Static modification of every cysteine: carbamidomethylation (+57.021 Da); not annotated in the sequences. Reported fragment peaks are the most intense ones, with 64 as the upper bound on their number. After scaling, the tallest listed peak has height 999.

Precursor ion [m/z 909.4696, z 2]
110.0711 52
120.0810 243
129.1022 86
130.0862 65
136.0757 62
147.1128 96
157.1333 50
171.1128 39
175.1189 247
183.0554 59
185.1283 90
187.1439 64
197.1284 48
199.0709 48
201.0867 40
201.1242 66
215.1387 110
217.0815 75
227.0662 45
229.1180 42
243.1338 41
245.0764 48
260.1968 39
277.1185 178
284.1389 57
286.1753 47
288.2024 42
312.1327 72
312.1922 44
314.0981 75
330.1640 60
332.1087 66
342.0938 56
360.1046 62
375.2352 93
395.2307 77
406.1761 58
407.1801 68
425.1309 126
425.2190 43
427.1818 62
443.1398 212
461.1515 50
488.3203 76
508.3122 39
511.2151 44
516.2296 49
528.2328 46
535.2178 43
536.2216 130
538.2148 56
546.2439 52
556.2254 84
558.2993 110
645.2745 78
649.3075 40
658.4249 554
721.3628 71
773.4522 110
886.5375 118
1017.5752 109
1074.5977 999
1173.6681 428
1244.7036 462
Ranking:
1) EDDTLAVGMIDGIISIR | 0.99
Mods: none
Molecular formula: C77H132N20O28S
Monoisotopic mass: 1816.9241 Da
Mass error: +0.3 ppm
Share of listed intensity explained: 66%
Protein: U3 small nucleolar RNA-associated protein 15 homolog (LOC118274166, A0A2H1WFH4)
Residues the ladder does not order: E1-D2, G12-I13
Ions assigned: 157.13 = LA-CO internal, 171.11 = AV internal, 175.12 = y1, 185.13 = LA internal, 187.14 = TL-CO internal, 197.13 = TL-H2O internal, 201.12 = IS internal, 215.14 = TL internal, 217.08 = a2, 227.07 = b2-H2O, 229.12 = ID internal, 245.08 = b2, 286.18 = TLA internal, 288.20 = y2, 330.16 = DTL internal, 332.11 = a3, 342.09 = b3-H2O, 360.10 = b3, 375.24 = y3, 443.14 = b4-H2O, 461.15 = b4, 488.32 = y4, 556.23 = b5-H2O, 645.27 = b6, 658.42 = y6, 773.45 = y7, 886.54 = y8, 1017.58 = y9, 1074.60 = y10, 1173.67 = y11, 1244.70 = y12

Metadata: Species listed for the study: Spodoptera frugiperda and Trichoplusia ni. Experimental condition: strain: Sf21; material: cells; extract: tryptic peptides, high pH reversed-phase prefractionated; method: MaxQuant Andromeda peak list, HCD FTMS. Digest: trypsin. Multiply charged fragments may be listed at their singly charged m/z, since the data were charge-deconvoluted.